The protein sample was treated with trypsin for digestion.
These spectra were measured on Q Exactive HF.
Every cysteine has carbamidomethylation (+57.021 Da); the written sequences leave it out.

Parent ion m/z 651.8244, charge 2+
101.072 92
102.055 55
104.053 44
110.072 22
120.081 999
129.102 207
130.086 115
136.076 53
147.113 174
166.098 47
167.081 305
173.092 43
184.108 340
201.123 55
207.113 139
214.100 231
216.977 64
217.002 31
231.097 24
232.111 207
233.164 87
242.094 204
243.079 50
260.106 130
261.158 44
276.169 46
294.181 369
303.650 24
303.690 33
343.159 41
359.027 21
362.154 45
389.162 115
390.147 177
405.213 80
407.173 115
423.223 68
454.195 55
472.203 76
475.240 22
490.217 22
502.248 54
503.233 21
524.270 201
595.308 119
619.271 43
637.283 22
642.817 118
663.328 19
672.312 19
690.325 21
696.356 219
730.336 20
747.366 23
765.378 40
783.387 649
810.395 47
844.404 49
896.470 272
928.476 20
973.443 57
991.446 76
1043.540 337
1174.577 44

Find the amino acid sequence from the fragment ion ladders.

The neutral mass of the precursor (m/z 651.8244, 2+) is 1301.634 Da.

y ions in order from the C-terminus, measured from water plus a proton (19.018):
y1 147.113: +128.095 = K
y2 294.181: +147.068 = F
y3 423.223: +129.042 = E
y4 524.270: +101.047 = T
y5 595.308: +71.038 = A
y6 696.356: +101.048 = T
y7 783.387: +87.031 = S
y8 896.470: +113.083 = L/I
y9 1043.540: +147.070 = F
y10 1174.577: +131.037 = M
Between the last y ion and the whole peptide (MH+): 128.06 = Q

From a start of one proton (1.007), the b ions read from the N-terminal end:
b2 260.106: +259.099 = possibly C(+57.02) + V, or M + Q
b3 407.173: +147.067 = F

The peptide comes out as QMFLSTATEFK, calculated mass 1301.633 Da. The ladders do not distinguish L from I.

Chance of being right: 99%
Fragment annotation: a1 (101.072); E immonium (102.055); M immonium (104.053); F immonium (120.081); y1-18 (129.102); y1-17 (130.086); y1 (147.113); int. TA (173.092); int. LS (201.123); int. TE (231.097); a2 (232.111); int. FL-28 (233.164); b2-18 (242.094); b2-17 (243.079); b2 (260.106); int. FL (261.158); y2-18 (276.169); y2 (294.181); b3-18 (389.162); b3-17 (390.147); y3-18 (405.213); b3 (407.173); y3 (423.223); b4-18 (502.248); b4-17 (503.233); y4 (524.270); y5 (595.308); parent-18^2+ (642.817); b6-18 (690.325); y6 (696.356); y7-18 (765.378); y7 (783.387); y8 (896.470); b9-18 (991.446); y9 (1043.540); y10 (1174.577)